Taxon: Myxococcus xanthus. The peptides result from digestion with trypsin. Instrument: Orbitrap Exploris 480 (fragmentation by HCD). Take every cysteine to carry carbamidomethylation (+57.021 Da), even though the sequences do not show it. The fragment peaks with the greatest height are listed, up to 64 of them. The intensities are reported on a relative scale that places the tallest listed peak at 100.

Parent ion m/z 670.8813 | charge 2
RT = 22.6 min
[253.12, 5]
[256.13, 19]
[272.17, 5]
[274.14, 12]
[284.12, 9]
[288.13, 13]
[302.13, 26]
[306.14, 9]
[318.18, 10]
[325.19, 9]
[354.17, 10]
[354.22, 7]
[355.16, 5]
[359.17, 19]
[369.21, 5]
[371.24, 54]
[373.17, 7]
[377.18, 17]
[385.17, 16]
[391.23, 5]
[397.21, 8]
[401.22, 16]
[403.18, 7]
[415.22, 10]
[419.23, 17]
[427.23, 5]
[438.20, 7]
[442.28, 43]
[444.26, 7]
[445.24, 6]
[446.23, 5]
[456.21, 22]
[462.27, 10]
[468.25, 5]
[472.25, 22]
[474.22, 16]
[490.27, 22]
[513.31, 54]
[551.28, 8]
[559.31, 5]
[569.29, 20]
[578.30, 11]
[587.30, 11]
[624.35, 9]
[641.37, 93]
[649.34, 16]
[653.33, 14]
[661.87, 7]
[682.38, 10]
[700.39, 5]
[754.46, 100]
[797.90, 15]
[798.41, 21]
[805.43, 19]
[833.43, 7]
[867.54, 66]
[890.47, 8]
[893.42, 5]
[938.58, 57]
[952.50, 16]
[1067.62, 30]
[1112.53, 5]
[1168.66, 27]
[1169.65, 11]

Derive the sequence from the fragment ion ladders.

Taking the precursor at m/z 670.8813 with its charge of 2+, we get a neutral mass of 1339.748 Da.

Here is the y series, read from the C-terminus and starting from water plus a proton (19.018):
y? 371.24: +352.22 = residues not identified by this step
y? 442.28: +71.04 = A
y? 513.31: +71.03 = A
y? 641.37: +128.06 = Q
y? 754.46: +113.09 = L/I
y? 867.54: +113.08 = L/I
y? 938.58: +71.04 = A
y? 1067.62: +129.04 = E
y? 1168.66: +101.04 = T
MH+ minus the last y ion: 172.10 = possibly A + T (order not shown)

The b ions, taken from the N-terminus, build up from a proton (1.007):
b? 274.14: +273.13 = possibly C(+57.02) + L/I (order not shown)
b? 403.18: +129.04 = E
b? 474.22: +71.04 = A
b? 587.30: +113.08 = L/I
b? 700.39: +113.09 = L/I

Result: <gap 172.10>TEALLQAA<gap 352.22>, incomplete where a mass is shown. Each L may be isoleucine.

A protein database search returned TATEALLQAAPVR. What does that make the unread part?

Gap 172.10 -> TA (172.085)
Gap 352.22 -> PVR (352.222)
Peptide mass: 1339.746 Da (calculated).

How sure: near certain, 99%
Ions assigned: b3-H2O at 256.13 | b3 at 274.14 | ATE-H2O internal at 284.12 | ATE internal at 302.13 | y3-NH3 at 354.22 | y3 at 371.24 | ATEA internal at 373.17 | b4-H2O at 385.17 | b4 at 403.18 | TEAL internal at 415.22 | y4 at 442.28 | a5 at 446.23 | b5-H2O at 456.21 | b5 at 474.22 | y5 at 513.31 | a6 at 559.31 | b6-H2O at 569.29 | b6 at 587.30 | y6-NH3 at 624.35 | y6 at 641.37 | precursor-H2O++ at 661.87 | b7-H2O at 682.38 | b7 at 700.39 | y7 at 754.46 | y8 at 867.54 | y9 at 938.58 | y10 at 1067.62 | y11 at 1168.66